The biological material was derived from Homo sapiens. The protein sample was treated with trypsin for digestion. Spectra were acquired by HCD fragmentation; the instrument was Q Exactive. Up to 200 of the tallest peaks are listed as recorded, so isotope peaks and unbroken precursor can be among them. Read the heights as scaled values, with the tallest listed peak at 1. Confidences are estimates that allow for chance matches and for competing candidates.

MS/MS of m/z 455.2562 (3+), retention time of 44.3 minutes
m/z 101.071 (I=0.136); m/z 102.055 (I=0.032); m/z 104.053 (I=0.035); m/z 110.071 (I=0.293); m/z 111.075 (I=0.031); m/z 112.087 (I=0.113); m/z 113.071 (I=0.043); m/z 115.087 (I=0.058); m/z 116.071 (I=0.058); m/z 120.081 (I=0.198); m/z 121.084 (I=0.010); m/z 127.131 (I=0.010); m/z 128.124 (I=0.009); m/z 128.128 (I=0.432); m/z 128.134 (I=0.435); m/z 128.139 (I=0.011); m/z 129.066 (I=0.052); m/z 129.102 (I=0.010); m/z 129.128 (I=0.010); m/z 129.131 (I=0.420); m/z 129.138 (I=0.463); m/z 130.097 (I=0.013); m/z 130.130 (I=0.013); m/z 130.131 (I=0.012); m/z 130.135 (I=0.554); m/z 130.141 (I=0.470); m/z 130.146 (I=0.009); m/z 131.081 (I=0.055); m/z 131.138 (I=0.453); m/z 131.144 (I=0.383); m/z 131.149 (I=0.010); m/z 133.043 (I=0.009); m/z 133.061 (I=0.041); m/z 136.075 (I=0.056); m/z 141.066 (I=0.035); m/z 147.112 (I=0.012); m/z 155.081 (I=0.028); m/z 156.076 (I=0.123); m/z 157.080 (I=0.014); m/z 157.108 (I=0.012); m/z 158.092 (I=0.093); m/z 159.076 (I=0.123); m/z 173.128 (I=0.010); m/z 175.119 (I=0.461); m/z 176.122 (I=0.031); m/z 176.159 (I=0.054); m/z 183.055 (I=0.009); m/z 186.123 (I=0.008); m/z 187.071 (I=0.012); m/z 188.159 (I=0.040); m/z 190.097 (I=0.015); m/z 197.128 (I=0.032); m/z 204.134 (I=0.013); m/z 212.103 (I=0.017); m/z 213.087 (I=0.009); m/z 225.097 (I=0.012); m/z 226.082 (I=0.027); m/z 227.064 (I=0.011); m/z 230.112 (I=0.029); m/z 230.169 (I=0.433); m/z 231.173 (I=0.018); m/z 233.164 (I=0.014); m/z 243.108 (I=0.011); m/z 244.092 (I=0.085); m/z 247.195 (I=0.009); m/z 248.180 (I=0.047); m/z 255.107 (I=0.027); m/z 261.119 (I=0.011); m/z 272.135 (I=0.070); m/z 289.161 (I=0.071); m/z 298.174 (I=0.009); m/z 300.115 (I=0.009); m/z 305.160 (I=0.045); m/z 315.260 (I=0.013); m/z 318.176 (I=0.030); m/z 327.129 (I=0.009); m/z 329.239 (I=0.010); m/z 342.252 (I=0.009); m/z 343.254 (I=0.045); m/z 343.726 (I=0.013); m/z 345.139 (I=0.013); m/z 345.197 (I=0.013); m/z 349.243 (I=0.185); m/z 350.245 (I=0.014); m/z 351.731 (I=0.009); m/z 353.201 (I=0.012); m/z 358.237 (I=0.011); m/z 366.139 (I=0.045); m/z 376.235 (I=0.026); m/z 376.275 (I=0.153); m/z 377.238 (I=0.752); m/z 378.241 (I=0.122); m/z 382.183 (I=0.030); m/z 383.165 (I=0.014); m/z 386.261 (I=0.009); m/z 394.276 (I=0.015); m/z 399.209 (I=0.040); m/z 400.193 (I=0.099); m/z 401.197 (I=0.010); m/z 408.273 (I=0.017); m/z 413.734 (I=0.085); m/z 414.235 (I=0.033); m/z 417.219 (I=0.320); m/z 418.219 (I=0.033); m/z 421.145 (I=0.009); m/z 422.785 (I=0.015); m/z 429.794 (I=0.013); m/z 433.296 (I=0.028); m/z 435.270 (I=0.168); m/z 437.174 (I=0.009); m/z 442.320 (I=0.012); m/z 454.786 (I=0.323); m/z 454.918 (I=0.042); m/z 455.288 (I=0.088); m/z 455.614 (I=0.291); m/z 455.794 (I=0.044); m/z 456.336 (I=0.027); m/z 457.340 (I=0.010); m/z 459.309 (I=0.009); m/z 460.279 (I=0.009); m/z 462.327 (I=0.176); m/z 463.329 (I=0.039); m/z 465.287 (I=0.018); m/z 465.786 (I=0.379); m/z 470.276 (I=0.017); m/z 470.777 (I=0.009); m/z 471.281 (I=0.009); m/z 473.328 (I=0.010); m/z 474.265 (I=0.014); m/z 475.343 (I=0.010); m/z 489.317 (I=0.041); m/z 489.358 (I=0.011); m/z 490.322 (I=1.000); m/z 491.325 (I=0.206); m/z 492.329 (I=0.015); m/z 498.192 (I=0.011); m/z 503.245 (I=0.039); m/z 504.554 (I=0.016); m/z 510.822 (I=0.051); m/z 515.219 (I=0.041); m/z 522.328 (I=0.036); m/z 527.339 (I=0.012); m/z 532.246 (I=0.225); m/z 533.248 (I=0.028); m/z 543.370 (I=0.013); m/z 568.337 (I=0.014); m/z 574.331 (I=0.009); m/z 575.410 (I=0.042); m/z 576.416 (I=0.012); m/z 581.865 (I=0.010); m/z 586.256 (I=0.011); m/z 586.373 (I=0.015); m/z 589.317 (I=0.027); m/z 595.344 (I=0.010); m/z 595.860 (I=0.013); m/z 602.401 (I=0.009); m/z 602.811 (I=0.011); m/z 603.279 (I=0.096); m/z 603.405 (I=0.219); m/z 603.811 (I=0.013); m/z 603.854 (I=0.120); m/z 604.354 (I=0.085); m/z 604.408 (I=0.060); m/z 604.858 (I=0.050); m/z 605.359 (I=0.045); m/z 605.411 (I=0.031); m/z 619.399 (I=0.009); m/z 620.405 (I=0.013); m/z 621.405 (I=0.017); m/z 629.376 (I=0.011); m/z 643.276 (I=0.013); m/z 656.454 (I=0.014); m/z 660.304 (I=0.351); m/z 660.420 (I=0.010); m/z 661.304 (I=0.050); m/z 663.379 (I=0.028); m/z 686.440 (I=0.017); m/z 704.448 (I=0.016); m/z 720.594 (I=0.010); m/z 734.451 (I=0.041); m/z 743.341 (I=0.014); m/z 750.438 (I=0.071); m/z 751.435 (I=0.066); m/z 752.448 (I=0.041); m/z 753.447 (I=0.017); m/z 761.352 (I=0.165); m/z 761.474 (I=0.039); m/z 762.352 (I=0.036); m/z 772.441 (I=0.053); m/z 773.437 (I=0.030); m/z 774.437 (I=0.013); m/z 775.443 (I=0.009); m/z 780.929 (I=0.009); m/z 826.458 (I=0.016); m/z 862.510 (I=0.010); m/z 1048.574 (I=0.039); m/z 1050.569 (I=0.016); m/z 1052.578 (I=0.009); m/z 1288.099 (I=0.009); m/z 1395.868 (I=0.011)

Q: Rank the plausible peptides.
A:
- [TMT6plex]-FLITGADQNR [secure]

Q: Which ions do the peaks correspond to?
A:
m/z 101.071: immonium Q
m/z 112.087: immonium R-NH3
m/z 120.081: immonium F
m/z 121.084: immonium F isotope
m/z 127.131: tag reporter
m/z 128.124: tag reporter
m/z 128.128: tag reporter
m/z 128.134: tag reporter
m/z 128.139: tag reporter
m/z 129.066: internal GA
m/z 129.128: tag reporter
m/z 129.131: tag reporter
m/z 129.138: tag reporter
m/z 130.130: tag reporter
m/z 130.131: tag reporter
m/z 130.135: tag reporter
m/z 130.141: tag reporter
m/z 130.146: tag reporter
m/z 131.081: internal TG-CO
m/z 131.138: tag reporter
m/z 131.144: tag reporter
m/z 131.149: tag reporter
m/z 141.066: internal TG-H2O
m/z 157.108: y1-H2O
m/z 158.092: y1-NH3
m/z 159.076: internal TG
m/z 175.119: y1
m/z 176.122: y1 isotope
m/z 187.071: internal AD
m/z 212.103: internal TGA-H2O
m/z 230.112: internal TGA
m/z 230.169: cleaved tag
m/z 231.173: cleaved tag isotope
m/z 243.108: internal QN
m/z 244.092: internal DQ
m/z 272.135: y2-NH3
m/z 289.161: y2
m/z 345.139: internal TGAD
m/z 349.243: a1
m/z 350.245: a1 isotope
m/z 377.238: b1
m/z 378.241: b1 isotope
m/z 399.209: y3-H2O
m/z 400.193: y3-NH3
m/z 401.197: y3-NH3 isotope
m/z 417.219: y3
m/z 418.219: y3 isotope
m/z 462.327: a2
m/z 463.329: a2 isotope
m/z 490.322: b2
m/z 491.325: b2 isotope
m/z 492.329: b2 2nd isotope
m/z 515.219: y4-NH3
m/z 532.246: y4
m/z 533.248: y4 isotope
m/z 575.410: a3
m/z 576.416: a3 isotope
m/z 586.256: y5-NH3
m/z 603.279: y5
m/z 603.405: b3
m/z 643.276: y6-NH3
m/z 660.304: y6
m/z 661.304: y6 isotope
m/z 686.440: b4-H2O
m/z 704.448: b4
m/z 743.341: y7-H2O
m/z 761.352: y7
m/z 761.474: b5
m/z 762.352: y7 isotope